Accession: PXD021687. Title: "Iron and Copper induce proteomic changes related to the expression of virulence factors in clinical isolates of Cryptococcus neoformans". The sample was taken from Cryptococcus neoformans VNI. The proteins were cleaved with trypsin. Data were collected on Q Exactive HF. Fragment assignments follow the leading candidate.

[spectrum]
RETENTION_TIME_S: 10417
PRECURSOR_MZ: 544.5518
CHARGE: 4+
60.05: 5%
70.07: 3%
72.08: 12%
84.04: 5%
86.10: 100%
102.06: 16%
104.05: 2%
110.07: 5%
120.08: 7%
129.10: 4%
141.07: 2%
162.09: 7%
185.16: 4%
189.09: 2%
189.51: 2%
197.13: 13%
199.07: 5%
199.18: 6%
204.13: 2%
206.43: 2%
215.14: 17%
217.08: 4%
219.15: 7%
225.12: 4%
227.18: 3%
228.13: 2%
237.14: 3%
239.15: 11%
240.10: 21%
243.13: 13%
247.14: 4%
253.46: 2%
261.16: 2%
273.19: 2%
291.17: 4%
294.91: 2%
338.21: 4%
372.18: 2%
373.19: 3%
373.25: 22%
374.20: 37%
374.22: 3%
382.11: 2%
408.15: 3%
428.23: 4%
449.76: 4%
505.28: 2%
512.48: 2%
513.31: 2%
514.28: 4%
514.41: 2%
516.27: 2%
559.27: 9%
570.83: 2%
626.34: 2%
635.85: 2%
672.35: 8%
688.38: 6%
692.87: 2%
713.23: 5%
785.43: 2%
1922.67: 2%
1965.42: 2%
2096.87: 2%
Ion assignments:
| m/z | ion |
|---|---|
| 204.13 | y2 |
| 291.17 | y3 |
| 428.23 | y4 |
| 559.27 | y5 |
| 672.35 | y6 |
| 785.43 | y7 |
| 449.76 | y8 2+ |
| 514.28 | y9 2+ |
| 570.83 | y10 2+ |
| 243.13 | b2 |
| 129.10 | y1-H2O |
| 505.28 | y9-H2O 2+ |
| 626.34 | y11-H2O 2+ |
| 225.12 | b2-H2O |
| 338.21 | b3-H2O |
| 688.38 | b6-H2O |
| 102.06 | a1 |
| 215.14 | a2 |
| 189.09 | int SE-CO |
| 199.07 | int SE-H2O |
| 199.18 | int LL-CO |
| 217.08 | int SE |
| 227.18 | int LL |
| 228.13 | int NL |
| 237.14 | int VH |
| 372.18 | int ELE |
| 60.05 | Imm-S |
| 72.08 | Imm-V |
| 84.04 | Imm-E-H2O |
| 86.10 | Imm-L/I |
| 104.05 | Imm-M |
| 110.07 | Imm-H |
Assignment: ELLVHNLSELELLLMHSGK
Chance of being right: 99%
Modified residues: none
Formula: C97H163N25O29S
Calculated monoisotopic mass: 2174.1769 Da
Precursor error: +0.5 ppm
Share of listed intensity explained: 59%
Cleavages seen: 10 of 18
Taxon: Cryptococcus neoformans
Order not shown by the fragments: E1-L2, L3-E9, G18-K19